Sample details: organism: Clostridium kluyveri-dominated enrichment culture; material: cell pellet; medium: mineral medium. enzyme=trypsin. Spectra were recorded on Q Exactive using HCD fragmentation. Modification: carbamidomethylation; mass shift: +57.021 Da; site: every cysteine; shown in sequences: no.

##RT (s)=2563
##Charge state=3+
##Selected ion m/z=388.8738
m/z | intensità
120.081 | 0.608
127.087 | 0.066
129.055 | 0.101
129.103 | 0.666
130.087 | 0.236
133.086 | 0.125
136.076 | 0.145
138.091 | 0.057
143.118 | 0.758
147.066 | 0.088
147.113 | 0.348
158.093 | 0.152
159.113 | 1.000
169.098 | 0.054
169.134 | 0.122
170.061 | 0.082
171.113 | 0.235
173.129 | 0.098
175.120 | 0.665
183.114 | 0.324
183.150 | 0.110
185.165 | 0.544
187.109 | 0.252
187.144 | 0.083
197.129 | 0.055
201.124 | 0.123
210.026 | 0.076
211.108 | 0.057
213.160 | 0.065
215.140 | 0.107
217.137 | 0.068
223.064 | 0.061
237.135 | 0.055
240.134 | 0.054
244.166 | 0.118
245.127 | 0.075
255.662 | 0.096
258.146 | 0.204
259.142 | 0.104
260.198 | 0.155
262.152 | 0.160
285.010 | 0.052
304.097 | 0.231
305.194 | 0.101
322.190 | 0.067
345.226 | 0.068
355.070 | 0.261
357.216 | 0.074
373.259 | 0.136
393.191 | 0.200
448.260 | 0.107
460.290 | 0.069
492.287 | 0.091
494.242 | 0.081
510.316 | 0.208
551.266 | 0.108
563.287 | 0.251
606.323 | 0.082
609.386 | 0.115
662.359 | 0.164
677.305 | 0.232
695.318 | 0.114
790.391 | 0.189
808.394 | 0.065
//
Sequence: SVAVLGSGTMSR
Estimated probability: 0.99
PTMs: none
Theoretical neutral mass: 1163.5969 Da
Share of listed intensity explained: 31%
Cleavages seen: 9 of 11
Measured neutral mass: 1163.600 Da
Stretches of unproven order: S1-V2, G6-S7
Annotated peaks:
- y1-NH3, 158.093
- a2, 159.113
- b2-H2O, 169.098
- y1, 175.120
- b2, 187.109
- b3-H2O, 240.134
- y2-NH3, 245.127
- b3, 258.146
- y2, 262.152
- b4, 357.216
- y3, 393.191
- y4, 494.242
- y5, 551.266
- y7-H2O, 677.305
- y7, 695.318
- y8-H2O, 790.391